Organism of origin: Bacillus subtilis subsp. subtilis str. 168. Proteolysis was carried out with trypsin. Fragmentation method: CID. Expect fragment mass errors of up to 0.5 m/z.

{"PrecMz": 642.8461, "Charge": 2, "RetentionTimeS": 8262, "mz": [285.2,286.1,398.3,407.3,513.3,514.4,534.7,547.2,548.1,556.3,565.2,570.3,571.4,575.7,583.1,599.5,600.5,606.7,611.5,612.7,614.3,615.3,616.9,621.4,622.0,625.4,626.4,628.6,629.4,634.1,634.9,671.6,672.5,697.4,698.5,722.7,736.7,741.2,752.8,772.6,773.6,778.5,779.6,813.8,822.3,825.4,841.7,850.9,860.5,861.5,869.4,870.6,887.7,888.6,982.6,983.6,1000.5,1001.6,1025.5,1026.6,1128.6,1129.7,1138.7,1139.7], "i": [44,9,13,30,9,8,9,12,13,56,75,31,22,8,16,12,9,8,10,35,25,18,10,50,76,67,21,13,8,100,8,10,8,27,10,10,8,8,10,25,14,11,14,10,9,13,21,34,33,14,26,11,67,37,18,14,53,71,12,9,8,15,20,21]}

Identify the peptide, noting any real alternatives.
(+43.01)-IQLDTTYFLK [highly likely, 85%] / something else [less likely, 15%]

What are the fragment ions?
b2 at 285.2 | b3 at 398.3 | y3 at 407.3 | b4 at 513.3 | y9^2 at 565.2 | y4 at 570.3 | b5 at 614.3 | prec-H2O^2 at 634.1 | b6-H2O at 697.4 | b6-H2O M+1 at 698.5 | y7 at 887.7 | y7 M+1 at 888.6 | y8 at 1000.5 | b8 at 1025.5 | b8 M+1 at 1026.6 | y9 at 1128.6 | b9 at 1138.7

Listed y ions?
y3, y4, y7, y8 and y9.

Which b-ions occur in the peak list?
b2, b3, b4, b5, b8 and b9.

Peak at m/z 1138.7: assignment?
The signal at m/z 1138.7 is annotated b9: the first 9 residues (IQLDTTYFL), charge 1+.

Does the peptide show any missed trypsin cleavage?
Missed cleavages: none.